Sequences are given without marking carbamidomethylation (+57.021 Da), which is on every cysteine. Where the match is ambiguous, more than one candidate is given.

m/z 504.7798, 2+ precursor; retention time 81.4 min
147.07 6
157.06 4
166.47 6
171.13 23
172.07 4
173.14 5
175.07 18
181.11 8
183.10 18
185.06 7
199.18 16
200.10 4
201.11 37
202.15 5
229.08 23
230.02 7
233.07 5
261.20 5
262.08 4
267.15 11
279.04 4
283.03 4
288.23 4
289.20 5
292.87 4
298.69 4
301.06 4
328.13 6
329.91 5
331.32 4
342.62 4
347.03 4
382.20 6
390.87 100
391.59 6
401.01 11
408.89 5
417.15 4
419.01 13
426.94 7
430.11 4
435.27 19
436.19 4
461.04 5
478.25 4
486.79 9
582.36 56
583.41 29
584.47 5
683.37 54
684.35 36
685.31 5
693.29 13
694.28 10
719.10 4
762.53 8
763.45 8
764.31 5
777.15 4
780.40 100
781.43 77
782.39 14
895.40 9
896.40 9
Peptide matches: {"IDPTFFIR": "confident"}
Modifications: none
Elemental formula: C49H73N11O12
Calculated mass: 1007.5440 Da
Intensity explained: 49%
Protein: CRISPR-associated endonuclease Cas9 (cas9, D6GRK4)
Precursor neutral mass: 1007.545 Da
Residues whose order the peaks leave open: none
Annotated peaks: y6++ at 390.87 | y6 at 780.40 | y4 at 582.36 | y5 at 683.37 | a2 at 201.11 | b2 at 229.08 | y3 at 435.27 | y1 at 175.07 | a6 at 693.29 | y7 at 895.40 | y2 at 288.23 | y3 isotope at 436.19 | y3-H2O at 417.15 | y1-H2O at 157.06

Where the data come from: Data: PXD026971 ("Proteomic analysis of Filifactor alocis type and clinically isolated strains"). Biological source: Filifactor alocis. Sample details: material: cells; medium: fastidious anaerobe agar; time: 3 days; extract: tryptic digest (PreOmics iST). Proteolysis was carried out with trypsin. Peptides were fragmented with HCD and the spectra were recorded on Orbitrap Fusion. Low-resolution MS/MS; allow 0.5 m/z on fragment masses.